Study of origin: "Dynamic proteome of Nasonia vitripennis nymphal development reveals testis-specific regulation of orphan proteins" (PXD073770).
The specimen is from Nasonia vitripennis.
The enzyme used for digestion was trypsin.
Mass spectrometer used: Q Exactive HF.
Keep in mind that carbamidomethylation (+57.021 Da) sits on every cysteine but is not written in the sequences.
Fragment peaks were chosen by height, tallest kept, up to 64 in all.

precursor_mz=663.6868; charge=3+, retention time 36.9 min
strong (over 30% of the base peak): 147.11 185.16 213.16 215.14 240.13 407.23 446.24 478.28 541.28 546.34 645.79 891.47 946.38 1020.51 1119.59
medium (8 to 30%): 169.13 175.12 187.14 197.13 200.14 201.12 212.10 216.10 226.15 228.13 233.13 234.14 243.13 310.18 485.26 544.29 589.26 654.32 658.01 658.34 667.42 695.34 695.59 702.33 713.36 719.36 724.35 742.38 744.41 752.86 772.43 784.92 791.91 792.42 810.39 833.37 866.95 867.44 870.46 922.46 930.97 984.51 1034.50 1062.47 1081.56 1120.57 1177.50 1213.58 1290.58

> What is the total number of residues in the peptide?
16 residues.

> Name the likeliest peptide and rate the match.
KQLNEEKVEFSIHPYK [firm, 99%]

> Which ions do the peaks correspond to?
y1 at 147.11, internal LN-CO at 200.14, internal SI at 201.12, internal LN at 228.13, b2-NH3 at 240.13, y2 at 310.18, y3 at 407.23, y7++ at 446.24, b8++ at 485.26, b9-NH3++ at 541.28, y4 at 544.29, parent-NH3+++ at 658.01, b11-NH3++ at 658.34, b6-H2O at 724.35, b6 at 742.38, y6 at 744.41, b13++ at 791.91, y14++ at 866.95, y14++ iso1 at 867.44, b7 at 870.46, y7 at 891.47, y15-NH3++ at 922.46, y15++ at 930.97, y8 at 1020.51, b9-NH3 at 1081.56, y9 at 1119.59

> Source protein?
Xaa-Pro aminopeptidase ApepP (100115136, A0A7M7G1Z4), residues 250 to 265.

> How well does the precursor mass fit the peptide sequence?
The calculated value is m/z 663.6862, and the resulting error is +0.9 ppm.